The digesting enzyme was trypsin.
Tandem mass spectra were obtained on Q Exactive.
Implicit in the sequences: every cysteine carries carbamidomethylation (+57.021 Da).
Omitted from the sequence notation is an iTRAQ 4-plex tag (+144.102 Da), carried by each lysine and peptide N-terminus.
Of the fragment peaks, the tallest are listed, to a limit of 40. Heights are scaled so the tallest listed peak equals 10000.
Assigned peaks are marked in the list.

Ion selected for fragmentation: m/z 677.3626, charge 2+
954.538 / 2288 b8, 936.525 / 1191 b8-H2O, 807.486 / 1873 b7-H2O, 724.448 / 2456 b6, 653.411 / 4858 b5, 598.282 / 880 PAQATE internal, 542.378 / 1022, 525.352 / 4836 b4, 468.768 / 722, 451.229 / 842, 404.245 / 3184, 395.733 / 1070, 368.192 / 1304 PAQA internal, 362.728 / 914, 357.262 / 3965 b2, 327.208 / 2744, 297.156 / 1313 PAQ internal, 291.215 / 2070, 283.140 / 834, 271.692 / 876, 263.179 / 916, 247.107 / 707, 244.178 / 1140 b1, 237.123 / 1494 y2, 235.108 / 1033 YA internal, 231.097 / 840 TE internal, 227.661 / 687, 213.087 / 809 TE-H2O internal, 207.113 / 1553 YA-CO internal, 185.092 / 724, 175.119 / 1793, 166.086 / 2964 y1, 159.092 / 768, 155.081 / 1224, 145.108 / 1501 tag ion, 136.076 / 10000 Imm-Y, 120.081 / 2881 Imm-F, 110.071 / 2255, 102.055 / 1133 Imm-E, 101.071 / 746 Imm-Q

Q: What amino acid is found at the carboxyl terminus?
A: Phenylalanine, symbol F.

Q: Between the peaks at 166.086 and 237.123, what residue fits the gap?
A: Subtraction gives 71.037, which matches the residue mass of alanine (A) (71.037).

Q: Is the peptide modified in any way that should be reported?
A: No.

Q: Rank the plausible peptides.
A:
* VLPAQATEYAF - 0.99

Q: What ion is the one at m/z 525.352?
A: The signal at m/z 525.352 is annotated b4: the first 4 residues (VLPA), charge 1+.